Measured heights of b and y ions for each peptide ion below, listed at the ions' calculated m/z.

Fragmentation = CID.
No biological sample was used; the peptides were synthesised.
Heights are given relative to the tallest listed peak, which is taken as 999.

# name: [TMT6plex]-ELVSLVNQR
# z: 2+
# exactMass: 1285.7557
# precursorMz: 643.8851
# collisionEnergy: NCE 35
1112.65 230 b8; 984.59 320 b7; 928.56 999 y8; 870.55 799 b6; 815.47 799 y7; 771.48 759 b5
716.40 919 y6; 658.40 410 b4; 629.37 190 y5; 571.37 709 b3; 516.29 160 y4; 472.30 689 b2
464.78 40 y8²⁺; 417.22 100 y3; 359.21 679 b1; 358.71 90 y6²⁺; 303.18 50 y2

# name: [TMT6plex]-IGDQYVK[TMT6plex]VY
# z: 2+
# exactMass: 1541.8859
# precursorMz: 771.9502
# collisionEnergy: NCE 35
1200.65 240 y8; 1143.62 40 y7; 1028.60 679 y6; 905.49 150 b6; 900.54 90 y5; 806.42 120 b5
737.48 110 y4; 681.41 599 b8²⁺; 643.36 90 b4; 638.41 170 y3; 631.88 999 b7²⁺; 515.30 939 b3
514.80 40 y6²⁺; 400.28 50 b2; 343.25 100 b1

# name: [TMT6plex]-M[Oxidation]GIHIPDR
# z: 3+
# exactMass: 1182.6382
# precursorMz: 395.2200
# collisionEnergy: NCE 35
684.37 102 b4; 637.34 51 y5; 547.31 166 b3; 505.27 115 b7²⁺; 500.28 256 y4; 434.23 38 b2
399.23 205 b5²⁺; 387.20 500 y3; 342.69 999 b4²⁺; 319.17 90 y5²⁺; 175.12 192 y1